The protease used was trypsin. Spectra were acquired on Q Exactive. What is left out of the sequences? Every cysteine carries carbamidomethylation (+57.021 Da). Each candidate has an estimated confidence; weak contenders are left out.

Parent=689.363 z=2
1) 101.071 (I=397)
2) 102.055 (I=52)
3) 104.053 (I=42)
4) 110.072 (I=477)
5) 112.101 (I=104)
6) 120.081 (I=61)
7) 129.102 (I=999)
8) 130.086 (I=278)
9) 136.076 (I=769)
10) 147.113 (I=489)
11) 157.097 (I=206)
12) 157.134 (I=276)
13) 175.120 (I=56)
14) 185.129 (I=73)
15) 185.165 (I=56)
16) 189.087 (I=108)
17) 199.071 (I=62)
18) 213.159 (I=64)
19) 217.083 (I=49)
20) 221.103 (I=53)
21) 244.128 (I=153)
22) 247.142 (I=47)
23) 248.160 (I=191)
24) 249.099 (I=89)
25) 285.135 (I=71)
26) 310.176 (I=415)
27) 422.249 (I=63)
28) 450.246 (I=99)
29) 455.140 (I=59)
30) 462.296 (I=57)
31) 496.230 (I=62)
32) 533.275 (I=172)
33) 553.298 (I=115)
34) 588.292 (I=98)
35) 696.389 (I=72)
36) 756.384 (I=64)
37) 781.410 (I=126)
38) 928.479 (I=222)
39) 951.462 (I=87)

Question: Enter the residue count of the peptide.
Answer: A total of 12 residues.

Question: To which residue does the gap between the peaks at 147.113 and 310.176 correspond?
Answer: The difference is 163.063, which corresponds to tyrosine (Y), residue mass 163.063.

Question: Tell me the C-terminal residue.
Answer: Lysine, symbol K.

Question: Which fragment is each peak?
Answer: y1 +K at 147.113, y2 +Y at 310.176, y5 +SGV at 553.298, y7 +VE at 781.410, y8 +F at 928.479, y9 2+ +H at 533.275, b2 +AL at 185.129, b4 +QH at 450.246, b6 +FV at 696.389, y1-H2O at 129.102, y1-NH3 at 130.086, y10-H2O 2+ at 588.292, b9-H2O at 951.462, a2 at 157.134, a4 at 422.249, int(GV) at 157.097, int(ES-CO) at 189.087, int(ES-H2O) at 199.071, int(ES) at 217.083, int(SGV) at 244.128, int(HF) at 285.135, imm. Q at 101.071, imm. E at 102.055, imm. H at 110.072, imm. F at 120.081, imm. Y at 136.076

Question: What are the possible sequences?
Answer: ALQHFVESGVYK (high, 99%)

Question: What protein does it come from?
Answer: TPM domain-containing protein (HMPREF9195_01830, A0AA87TEE7, Treponema medium), residues 130 to 141 (shared; other genes: 1).

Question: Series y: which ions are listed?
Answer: y1, y2, y5, y7, y8 and y9.

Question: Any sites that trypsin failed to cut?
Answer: Missed cleavages: none.

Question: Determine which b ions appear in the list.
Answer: b2, b4 and b6.